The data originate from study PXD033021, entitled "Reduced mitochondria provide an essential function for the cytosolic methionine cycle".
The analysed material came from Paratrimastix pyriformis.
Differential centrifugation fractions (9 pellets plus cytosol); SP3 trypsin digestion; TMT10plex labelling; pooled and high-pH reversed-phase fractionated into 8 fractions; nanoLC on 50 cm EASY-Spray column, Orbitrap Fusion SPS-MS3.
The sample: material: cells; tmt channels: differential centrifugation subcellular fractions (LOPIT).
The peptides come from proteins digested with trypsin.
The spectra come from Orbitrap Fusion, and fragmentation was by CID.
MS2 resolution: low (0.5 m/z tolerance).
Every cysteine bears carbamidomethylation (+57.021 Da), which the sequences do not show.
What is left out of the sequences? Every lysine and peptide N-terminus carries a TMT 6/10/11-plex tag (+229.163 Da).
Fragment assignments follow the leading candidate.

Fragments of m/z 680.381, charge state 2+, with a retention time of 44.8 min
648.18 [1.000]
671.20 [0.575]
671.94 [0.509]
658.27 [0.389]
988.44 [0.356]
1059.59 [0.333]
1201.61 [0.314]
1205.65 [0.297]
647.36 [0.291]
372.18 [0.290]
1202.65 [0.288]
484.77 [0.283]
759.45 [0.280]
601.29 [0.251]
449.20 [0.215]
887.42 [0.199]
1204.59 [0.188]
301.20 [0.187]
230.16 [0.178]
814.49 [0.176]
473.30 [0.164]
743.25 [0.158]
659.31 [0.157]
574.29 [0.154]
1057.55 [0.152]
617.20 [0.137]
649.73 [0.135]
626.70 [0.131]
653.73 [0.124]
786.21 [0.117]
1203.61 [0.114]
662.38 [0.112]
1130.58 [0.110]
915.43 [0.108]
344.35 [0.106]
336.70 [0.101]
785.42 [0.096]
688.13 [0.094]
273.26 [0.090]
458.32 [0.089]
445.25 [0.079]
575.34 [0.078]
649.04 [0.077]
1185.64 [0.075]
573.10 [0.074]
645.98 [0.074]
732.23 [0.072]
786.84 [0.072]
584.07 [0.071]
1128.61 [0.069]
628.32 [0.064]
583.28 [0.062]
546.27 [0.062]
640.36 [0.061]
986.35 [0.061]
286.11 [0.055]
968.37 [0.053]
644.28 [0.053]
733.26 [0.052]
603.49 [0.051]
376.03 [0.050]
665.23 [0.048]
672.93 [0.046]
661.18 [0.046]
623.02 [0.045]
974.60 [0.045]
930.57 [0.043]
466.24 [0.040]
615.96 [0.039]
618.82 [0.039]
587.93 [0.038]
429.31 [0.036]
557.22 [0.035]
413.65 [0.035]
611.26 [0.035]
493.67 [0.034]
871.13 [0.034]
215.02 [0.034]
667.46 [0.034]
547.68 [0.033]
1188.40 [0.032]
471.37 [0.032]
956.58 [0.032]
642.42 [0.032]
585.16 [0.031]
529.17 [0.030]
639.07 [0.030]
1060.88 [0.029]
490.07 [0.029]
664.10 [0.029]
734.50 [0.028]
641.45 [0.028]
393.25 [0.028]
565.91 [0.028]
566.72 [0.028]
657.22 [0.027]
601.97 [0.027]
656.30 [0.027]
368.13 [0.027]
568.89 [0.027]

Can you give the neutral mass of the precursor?
1358.747 Da, which is the difference m/z − 1.00728 multiplied by 2.

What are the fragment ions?
y_6 (546.27), y_7 (617.20), y_9 (759.45), y_10 (887.42), y_11 (988.44), y_12 (1059.59), b_1 (301.20), b_2 (372.18), b_3 (473.30), b_4 (601.29), b_6 (743.25), b_7 (814.49), b_8 (915.43), b_10 (1057.55), b_11 (1128.61), b_12 (1185.64), y_3-NH3 (286.11), b_4-H2O (583.28), a_1 (273.26), a_5 (644.28), prec-H2O++ (671.20)

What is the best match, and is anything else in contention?
AATQAAATAAAGR
Confidence: 0.99

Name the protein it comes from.
Uncharacterized protein (PAPYR_4028, A0ABQ8UL78), residues 280 to 292.

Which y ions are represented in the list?
y6, y7, y9, y10, y11 and y12.

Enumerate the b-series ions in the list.
b1, b2, b3, b4, b6, b7, b8, b10, b11 and b12.